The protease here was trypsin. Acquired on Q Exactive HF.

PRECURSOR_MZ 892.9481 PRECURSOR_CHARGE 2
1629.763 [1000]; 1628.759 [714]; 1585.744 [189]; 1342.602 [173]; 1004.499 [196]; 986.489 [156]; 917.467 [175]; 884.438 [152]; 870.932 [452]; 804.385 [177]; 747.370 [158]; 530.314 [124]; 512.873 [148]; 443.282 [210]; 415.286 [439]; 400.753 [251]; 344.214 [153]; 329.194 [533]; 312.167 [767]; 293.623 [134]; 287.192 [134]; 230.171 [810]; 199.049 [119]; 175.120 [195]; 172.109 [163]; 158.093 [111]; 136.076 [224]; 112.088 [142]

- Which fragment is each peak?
  * 230.171 = whole tag
* 312.167 = y3-NH3
* 329.194 = y3
* 415.286 = a3
* 136.076 = immonium Y
* 443.282 = b3
* 1004.499 = b9
* 175.120 = y1
* 804.385 = b7
* 917.467 = b8
* 1342.602 = y13
* 747.370 = b6
* 986.489 = b9-H2O
* 344.214 = b2
* 884.438 = p-NH3^2+
* 112.088 = immonium R-NH3
* 287.192 = b1
* 530.314 = b4
* 158.093 = y1-NH3

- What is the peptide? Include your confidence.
  * (tmt)-GGVSC(cam)GGLSYSTTPGR (99%)

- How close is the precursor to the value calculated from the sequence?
  The m/z calculates to 892.9436, so the error is +5.1 ppm.

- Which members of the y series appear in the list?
  y1, y3 and y13.

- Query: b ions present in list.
  b1, b2, b3, b4, b6, b7, b8 and b9.

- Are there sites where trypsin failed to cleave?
  There are none.